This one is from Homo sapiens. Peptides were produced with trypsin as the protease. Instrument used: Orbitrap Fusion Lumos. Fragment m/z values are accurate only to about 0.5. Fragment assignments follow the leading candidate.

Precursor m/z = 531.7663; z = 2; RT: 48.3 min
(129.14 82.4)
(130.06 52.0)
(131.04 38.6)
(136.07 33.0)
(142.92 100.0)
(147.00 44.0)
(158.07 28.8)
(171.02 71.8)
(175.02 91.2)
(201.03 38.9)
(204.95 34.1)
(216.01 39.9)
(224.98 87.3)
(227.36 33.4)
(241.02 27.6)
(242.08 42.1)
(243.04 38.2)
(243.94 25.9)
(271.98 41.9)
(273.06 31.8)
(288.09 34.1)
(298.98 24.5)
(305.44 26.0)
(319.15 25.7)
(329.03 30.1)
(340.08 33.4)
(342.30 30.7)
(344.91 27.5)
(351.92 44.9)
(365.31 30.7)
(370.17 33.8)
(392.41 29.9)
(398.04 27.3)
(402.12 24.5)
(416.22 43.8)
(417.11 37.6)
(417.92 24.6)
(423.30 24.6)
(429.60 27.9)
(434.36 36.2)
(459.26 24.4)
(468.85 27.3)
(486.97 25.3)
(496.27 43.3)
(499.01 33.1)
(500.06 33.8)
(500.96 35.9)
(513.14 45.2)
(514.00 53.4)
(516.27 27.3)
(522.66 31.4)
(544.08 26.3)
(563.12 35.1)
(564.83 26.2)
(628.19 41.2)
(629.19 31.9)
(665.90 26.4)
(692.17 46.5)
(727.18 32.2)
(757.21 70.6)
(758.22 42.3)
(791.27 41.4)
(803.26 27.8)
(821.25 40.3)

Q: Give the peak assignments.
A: 175.02 (y1); 288.09 (y2); 416.22 (y3); 563.12 (y4); 692.17 (y5); 791.27 (y6); 496.27 (y8^2); 142.92 (b2); 271.98 (b3); 500.06 (b5); 158.07 (y1-NH3); 398.04 (y3-H2O); 522.66 (precursor-H2O^2)

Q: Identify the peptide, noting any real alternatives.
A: AAEVEM(ox)QLR (0.90) / LQEEM(ox)LQR (0.10)
Another sequence also explains some of the peaks.